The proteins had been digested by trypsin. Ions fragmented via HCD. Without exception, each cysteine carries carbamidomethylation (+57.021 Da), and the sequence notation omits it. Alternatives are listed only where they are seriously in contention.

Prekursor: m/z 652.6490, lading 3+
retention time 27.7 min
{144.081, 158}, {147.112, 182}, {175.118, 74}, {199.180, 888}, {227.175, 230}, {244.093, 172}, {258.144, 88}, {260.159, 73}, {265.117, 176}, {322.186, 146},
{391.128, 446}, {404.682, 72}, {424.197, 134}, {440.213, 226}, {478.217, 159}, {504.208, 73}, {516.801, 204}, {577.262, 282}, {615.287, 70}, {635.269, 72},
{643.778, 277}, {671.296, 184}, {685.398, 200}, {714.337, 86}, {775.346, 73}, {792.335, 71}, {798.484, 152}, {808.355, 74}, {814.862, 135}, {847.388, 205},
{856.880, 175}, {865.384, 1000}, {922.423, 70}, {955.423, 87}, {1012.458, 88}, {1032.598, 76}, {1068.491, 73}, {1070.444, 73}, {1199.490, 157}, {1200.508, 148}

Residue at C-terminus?
K = lysine.

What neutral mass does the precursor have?
Subtract 1.00728 from the m/z and multiply the result by 3: 1954.925 Da.

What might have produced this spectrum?
LITSDKVEN[+0.9840]FHEEHEK
Estimated confidence: almost certain

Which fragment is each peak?
147.112 (y1+ +K), 671.296 (y5+), 808.355 (y6+ +H), 404.682 (y6++), 955.423 (y7+ +F), 478.217 (y7++), 1070.444 (y8+ +N[+0.9840]), 1199.490 (y9+ +E), 814.862 (y13++), 865.384 (y14++ +T), 577.262 (y14+++), 227.175 (b2+ +LI), 258.144 (y2-H2O+), 856.880 (y14-NH3++), 199.180 (a2+)